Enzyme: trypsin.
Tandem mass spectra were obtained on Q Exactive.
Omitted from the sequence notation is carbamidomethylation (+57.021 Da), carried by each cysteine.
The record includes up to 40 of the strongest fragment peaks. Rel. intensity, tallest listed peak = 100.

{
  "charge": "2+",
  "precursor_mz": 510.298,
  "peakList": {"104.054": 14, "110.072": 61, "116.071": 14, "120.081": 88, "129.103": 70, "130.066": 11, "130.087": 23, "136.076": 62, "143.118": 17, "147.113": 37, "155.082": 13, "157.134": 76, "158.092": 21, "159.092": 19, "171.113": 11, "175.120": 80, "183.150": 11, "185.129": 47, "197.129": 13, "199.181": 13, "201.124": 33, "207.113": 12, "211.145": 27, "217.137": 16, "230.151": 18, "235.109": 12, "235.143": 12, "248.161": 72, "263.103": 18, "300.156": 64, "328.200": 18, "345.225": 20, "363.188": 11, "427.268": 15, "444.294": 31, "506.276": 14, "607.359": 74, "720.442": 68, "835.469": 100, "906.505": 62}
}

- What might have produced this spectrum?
  IADIYVGLR
Conf.: very high, 99%

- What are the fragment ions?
  m/z 136.076: immonium Y
m/z 143.118: internal GL-CO
m/z 157.134: a2
m/z 158.092: y1-NH3
m/z 171.113: internal GL
m/z 175.120: y1
m/z 185.129: b2
m/z 300.156: b3
m/z 328.200: y3-NH3
m/z 345.225: y3
m/z 427.268: y4-NH3
m/z 444.294: y4
m/z 607.359: y5
m/z 720.442: y6
m/z 835.469: y7
m/z 906.505: y8

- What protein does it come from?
  DNA replication licensing factor MCM3 (NCU08009, Q7SAN2), residues 604 to 612.

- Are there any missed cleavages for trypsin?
  Zero.

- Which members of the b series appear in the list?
  b2 and b3.

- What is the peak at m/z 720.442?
  You are looking at y6 at m/z 720.442, which corresponds to the last 6 residues (IYVGLR), charge 1+.